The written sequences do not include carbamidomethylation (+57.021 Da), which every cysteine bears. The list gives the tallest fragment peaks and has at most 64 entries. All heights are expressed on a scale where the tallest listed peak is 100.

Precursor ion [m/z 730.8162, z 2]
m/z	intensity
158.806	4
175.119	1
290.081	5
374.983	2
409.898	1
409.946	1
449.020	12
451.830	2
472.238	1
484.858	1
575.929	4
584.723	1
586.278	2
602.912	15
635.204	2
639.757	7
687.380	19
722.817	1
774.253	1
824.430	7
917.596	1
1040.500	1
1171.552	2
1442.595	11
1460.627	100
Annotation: y1 +R 175.119, y6 687.380, y7 +H 824.430, y9 +SE 1040.500, y10 +M 1171.552, y10 2+ 586.278, b2 +CE 290.081, b6 774.253, precursor 1460.627
Possible identities:
1. CEMSEHPSQTVR [0.90]
PTMs: only the fixed ones | Elemental formula: C57H93N19O22S2 | Theoretical neutral mass: 1459.6184 Da | Explained intensity: 68% | Bonds covered: 5 of 11 | Protein match: Leucine-rich repeat flightless-interacting protein 1 (LRRFIP1, Q32MZ4) | Residues: 750-761 | Protein's organism: Homo sapiens

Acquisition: Derived from Homo sapiens. Recorded for this sample: strain: HCT116; material: cells; treatment: DSP crosslinking; extract: immunoprecipitation, on-bead tryptic digest. Peptides were produced with trypsin as the protease. Tandem mass spectra were obtained on Q Exactive Plus. Where isotope peaks gave a fragment's charge, it was converted to its singly charged m/z.